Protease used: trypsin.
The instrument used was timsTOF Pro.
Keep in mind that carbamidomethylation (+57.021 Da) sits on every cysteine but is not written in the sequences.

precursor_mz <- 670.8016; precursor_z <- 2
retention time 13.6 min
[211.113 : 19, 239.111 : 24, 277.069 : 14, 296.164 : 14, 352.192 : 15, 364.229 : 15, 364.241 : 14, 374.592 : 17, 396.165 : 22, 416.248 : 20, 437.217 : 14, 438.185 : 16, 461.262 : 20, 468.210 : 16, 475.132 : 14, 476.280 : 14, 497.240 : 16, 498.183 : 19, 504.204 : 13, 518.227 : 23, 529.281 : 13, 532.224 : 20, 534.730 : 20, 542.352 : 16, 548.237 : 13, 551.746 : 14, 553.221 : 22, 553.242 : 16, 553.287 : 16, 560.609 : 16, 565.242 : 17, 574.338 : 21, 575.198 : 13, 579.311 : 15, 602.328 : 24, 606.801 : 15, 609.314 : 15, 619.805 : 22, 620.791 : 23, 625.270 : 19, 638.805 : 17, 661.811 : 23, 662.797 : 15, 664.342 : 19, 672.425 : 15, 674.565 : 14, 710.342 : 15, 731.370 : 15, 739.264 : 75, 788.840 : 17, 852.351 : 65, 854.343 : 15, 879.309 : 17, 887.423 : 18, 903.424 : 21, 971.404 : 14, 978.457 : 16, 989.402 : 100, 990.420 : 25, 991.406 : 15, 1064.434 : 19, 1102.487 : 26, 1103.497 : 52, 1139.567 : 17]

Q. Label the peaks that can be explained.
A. {"a2+": 211.11, "b2+": 239.11, "b3+": 352.19, "LHL internal": 364.23, "y3+": 438.19, "b9++": 532.22, "y9++": 551.75, "a5+": 574.34, "b5+": 602.33, "y6+": 739.26, "y7+": 852.35, "b8+": 903.42, "y8-H2O+": 971.40, "y8+": 989.40, "y9+": 1102.49}

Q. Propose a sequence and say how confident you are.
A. THLHLADDCMK (prob. 99%)

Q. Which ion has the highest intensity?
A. mz=989.402; ion=y8+; description=the last 8 residues (HLADDCMK), charge 1+

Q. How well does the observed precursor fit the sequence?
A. The calculated m/z is 670.8079, so the error is -9.4 ppm.

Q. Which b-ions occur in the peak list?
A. b2, b3, b5, b8 and b9.